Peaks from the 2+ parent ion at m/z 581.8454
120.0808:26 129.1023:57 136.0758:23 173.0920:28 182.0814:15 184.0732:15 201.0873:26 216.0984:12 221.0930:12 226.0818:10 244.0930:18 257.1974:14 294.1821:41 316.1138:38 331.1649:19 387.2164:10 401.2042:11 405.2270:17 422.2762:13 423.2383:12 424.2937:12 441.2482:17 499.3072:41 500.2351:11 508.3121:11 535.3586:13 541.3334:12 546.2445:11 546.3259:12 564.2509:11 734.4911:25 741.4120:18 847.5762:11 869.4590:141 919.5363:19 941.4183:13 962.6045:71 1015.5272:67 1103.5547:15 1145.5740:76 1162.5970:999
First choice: AEDIAKIKKF (secure)
PTMs: none
Formula: C54H91N13O15
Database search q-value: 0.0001
Ions assigned:
120.0808 26 imm(F)
129.1023 57 unassigned
136.0758 23 unassigned
173.0920 28 a2
182.0814 15 unassigned
184.0732 15 unassigned
201.0873 26 b2
216.0984 12 unassigned
221.0930 12 unassigned
226.0818 10 unassigned
244.0930 18 unassigned
257.1974 14 unassigned
294.1821 41 y2
316.1138 38 b3
331.1649 19 unassigned
387.2164 10 unassigned
401.2042 11 unassigned
405.2270 17 unassigned
422.2762 13 y3
423.2383 12 unassigned
424.2937 12 y7²⁺
441.2482 17 unassigned
499.3072 41 b9²⁺
500.2351 11 b5
508.3121 11 unassigned
535.3586 13 y4
541.3334 12 unassigned
546.2445 11 unassigned
546.3259 12 y9²⁺
564.2509 11 unassigned
734.4911 25 y6
741.4120 18 b7
847.5762 11 y7
869.4590 141 unassigned
919.5363 19 unassigned
941.4183 13 unassigned
962.6045 71 y8
1015.5272 67 unassigned
1103.5547 15 unassigned
1145.5740 76 unassigned
1162.5970 999 unassigned

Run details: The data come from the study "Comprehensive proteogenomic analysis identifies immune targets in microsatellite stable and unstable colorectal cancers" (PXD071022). The sample was taken from Homo sapiens. Sample conditions: material: primary tumor tissue (sigmoid colon); clinical group: colon adenocarcinoma; extract: HLA class I peptides (W6/32 immunoprecipitation). The spectra come from peptides that were not subjected to protease digestion. The instrument used was Orbitrap Ascend.